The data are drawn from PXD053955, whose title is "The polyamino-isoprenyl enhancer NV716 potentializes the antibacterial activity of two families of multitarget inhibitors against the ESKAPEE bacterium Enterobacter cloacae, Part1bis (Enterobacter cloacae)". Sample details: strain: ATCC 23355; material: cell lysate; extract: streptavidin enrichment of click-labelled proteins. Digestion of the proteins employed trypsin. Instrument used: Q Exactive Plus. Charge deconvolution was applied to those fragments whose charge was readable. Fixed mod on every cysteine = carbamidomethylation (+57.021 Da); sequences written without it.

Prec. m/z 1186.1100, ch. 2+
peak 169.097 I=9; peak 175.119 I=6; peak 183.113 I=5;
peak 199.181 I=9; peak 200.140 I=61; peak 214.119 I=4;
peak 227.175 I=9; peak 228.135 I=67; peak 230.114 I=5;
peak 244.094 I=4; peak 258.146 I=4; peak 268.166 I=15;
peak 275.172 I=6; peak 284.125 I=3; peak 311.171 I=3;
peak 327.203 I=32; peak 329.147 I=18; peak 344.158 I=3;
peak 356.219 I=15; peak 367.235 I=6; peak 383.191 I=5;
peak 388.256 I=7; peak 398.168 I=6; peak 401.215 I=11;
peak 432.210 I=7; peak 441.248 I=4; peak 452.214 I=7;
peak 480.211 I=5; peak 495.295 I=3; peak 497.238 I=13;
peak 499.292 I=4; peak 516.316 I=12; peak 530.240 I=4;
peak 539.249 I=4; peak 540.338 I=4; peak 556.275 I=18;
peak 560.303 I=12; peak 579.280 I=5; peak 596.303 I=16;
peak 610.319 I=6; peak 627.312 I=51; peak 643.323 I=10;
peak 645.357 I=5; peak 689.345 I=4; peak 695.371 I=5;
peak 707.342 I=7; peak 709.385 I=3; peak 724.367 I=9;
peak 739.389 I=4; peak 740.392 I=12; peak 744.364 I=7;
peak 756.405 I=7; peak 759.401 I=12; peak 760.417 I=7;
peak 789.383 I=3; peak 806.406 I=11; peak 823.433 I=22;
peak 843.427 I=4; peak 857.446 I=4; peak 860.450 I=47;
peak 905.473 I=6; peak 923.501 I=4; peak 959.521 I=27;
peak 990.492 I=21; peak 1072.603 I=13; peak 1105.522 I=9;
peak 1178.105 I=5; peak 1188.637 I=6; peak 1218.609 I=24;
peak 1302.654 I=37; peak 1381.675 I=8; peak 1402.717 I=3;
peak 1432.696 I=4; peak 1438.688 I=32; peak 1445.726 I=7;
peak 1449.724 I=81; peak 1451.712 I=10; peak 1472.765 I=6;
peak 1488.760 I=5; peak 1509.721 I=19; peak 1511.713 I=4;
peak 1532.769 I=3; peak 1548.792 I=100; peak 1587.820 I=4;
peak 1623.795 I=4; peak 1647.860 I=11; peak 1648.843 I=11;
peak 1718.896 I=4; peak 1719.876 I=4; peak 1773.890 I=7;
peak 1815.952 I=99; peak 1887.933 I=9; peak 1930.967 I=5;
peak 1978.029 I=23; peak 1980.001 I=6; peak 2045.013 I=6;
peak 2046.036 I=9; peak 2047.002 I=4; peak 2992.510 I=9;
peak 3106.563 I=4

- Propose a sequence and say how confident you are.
  1) NIVNDPAVVFDDIVTNEQIQK (confident)

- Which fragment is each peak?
  1548.792: y13
1815.952: y16
1449.724: y12
228.135: b2
200.140: a2
860.450: y7
1302.654: y11
327.203: b3
959.521: y8
823.433: b8
329.147: int. VND
556.275: b5
268.166: int. PAV
1072.603: y9
759.401: y6
516.316: y4
1647.860: y14
806.406: b8-NH3
643.323: y11-NH3^2+
169.097: int. PA
724.367: b7
707.342: b7-NH3
388.256: y3
367.235: int. PAVV
398.168: int. NDPA
275.172: y2
905.473: b9-NH3
2045.013: y18
383.191: int. DPAV
1930.967: y17
645.357: y5
499.292: y4-NH3
1718.896: y15
258.146: y2-NH3
1432.696: y12-NH3
214.119: int. VN
441.248: b4
244.094: int. NE
539.249: b5-NH3
843.427: y7-NH3
284.125: int. DPA

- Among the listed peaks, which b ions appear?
  b2, b3, b4, b5, b7 and b8.

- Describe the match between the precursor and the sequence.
  Using the theoretical m/z of 1186.1106, one obtains an error of -0.5 ppm.

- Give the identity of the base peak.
  m/z 1548.792 is y13: the last 13 residues (VFDDIVTNEQIQK), charge 1+.

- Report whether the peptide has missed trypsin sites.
  Missed cleavages: none.